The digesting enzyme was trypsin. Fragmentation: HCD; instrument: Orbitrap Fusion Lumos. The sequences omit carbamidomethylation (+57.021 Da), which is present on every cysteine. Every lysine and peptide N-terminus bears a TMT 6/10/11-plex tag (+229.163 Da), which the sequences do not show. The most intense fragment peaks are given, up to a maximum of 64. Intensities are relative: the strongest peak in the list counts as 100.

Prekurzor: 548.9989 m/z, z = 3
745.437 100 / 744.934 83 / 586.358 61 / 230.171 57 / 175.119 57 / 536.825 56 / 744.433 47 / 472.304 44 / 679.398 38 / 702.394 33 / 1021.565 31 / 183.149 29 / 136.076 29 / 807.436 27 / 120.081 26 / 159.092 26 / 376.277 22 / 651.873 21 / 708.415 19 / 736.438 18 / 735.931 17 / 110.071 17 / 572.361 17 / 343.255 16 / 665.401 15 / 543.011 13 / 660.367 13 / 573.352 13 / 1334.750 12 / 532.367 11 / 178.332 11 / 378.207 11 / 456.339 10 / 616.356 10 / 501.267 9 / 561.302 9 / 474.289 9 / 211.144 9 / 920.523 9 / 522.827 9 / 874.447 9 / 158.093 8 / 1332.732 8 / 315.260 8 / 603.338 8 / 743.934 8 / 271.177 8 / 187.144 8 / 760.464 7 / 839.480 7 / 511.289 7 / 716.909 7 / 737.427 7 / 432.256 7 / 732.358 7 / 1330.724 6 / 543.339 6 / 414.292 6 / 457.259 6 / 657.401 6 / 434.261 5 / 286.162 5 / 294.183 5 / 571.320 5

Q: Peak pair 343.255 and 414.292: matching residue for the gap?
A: Gap of 71.037 observed, consistent with residue mass 71.037 for alanine (A).

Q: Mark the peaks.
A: 175.119 = y1 | 573.352 = y4 | 702.394 = y5 | 874.447 = y7 | 616.356 = y8 2+ | 651.873 = y9 2+ | 343.255 = b1 | 414.292 = b2 | 472.304 = b5 2+ | 536.825 = b6 2+ | 586.358 = b7 2+ | 679.398 = b8 2+ | 158.093 = y1-NH3 | 271.177 = y2-NH3 | 457.259 = y3-NH3 | 315.260 = a1 | 159.092 = imm W | 230.171 = tag ion

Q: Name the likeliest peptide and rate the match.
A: LAKGDEVWLR
Probability correct: 99%

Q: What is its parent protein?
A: Complement C1q tumor necrosis factor-related protein 3 (C1QTNF3, Q9BXJ4), residues 212 to 221.

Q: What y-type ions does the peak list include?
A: y1, y4, y5, y7, y8 and y9.

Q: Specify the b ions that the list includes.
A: b1, b2, b5, b6, b7 and b8.

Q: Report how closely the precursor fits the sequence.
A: m/z calculated: 548.9994. Resulting error: -1.0 ppm.